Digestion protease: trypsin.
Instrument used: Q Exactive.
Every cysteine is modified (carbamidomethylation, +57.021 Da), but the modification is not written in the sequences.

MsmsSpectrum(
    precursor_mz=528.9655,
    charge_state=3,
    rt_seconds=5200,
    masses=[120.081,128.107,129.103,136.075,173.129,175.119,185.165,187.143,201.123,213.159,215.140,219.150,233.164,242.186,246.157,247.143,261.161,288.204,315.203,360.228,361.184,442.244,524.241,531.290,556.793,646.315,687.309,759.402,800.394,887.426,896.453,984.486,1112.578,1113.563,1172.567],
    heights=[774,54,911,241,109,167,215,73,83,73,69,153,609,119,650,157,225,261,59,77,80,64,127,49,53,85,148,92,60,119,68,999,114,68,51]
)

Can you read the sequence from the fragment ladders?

Precursor m/z 528.9655 at 3+ works out to 1583.875 Da neutral mass.

y-ion series, C-terminus onward, starting at 19.018 (water plus a proton):
y1 175.119: +156.101 = R
y2 246.157: +71.038 = A
y3 361.184: +115.027 = D
y4 524.241: +163.057 = Y
y5 687.309: +163.068 = Y
y6 800.394: +113.085 = L/I
y7 887.426: +87.032 = S
y8 984.486: +97.060 = P
y9 1112.578: +128.092 = K
Last y ion to MH+: 472.30 = an unassigned stretch

b series, N-terminal end first, starting from the mass of a proton (1.007):
b2 261.161: +260.154 = tentatively F + L/I, order unknown
b3 360.228: +99.067 = V

Across the two ladders, b 360.228 to the complement of y 1112.578: 113.08 = L/I

Together the steps give <260.154>VLKPSLYYDAR, with each open stretch written as its mass. Mass does not tell L from I, so L stands for either.

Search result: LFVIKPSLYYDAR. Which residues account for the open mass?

The gap of 260.154 is LF, calculated 260.152.
Calculated mass 1583.871 Da; observed 1583.875 Da.

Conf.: 99%
Marked peaks:
120.081,Imm-F
136.075,Imm-Y
173.129,SL-CO internal
175.119,y1
185.165,VI-CO internal
201.123,SL internal
213.159,VI internal
219.150,FV-CO internal
233.164,a2
242.186,IK internal
246.157,y2
247.143,FV internal
261.161,b2
360.228,b3
361.184,y3
442.244,y11 3+
524.241,y4
556.793,y9 2+
687.309,y5
800.394,y6
887.426,y7
984.486,y8
1112.578,y9